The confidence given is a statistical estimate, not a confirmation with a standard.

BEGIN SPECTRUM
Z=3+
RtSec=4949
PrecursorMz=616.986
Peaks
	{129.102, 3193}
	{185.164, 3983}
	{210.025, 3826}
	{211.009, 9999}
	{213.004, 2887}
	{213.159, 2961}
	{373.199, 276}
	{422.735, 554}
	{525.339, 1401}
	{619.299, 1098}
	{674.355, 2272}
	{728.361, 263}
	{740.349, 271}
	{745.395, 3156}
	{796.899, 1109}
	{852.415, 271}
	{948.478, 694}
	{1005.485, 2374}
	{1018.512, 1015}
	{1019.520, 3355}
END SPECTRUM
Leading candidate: KQLLEYDDVANEQRK
How sure: 90%
Alternatives: none
PTMs: none | Molecular formula: C79H129N23O28 | Calculated monoisotopic mass: 1847.9377 Da | Intensity explained: 33% | Protein match: Protein translocase subunit SecA (secA, Q88N69) | Residues: 643-657 | Species: Pseudomonas putida | Measured neutral mass: 1847.936 Da | Order not shown by the fragments: K1-Q2, L4-E5, Y6-D8, N11-K15
Explained peaks: 129.102 = y_1-18, 373.199 = y_6(2+), 422.735 = y_7(2+), 619.299 = y_10(2+), 674.355 = y_5, 728.361 = y_6-17, 740.349 = y_12(2+), 745.395 = y_6, 796.899 = y_13(2+), 852.415 = y_14-17(2+), 1005.485 = b_8

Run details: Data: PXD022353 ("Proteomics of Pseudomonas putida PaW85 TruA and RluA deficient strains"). Taxonomy: Pseudomonas putida KT2440. Sample details: strain: PaW85 (KT2440 isogenic); material: whole cells; genotype: wild type; medium: M9 glucose + casamino acids; time: mid-log phase. Protease used: trypsin. Mass spectrometer used: LTQ Orbitrap XL.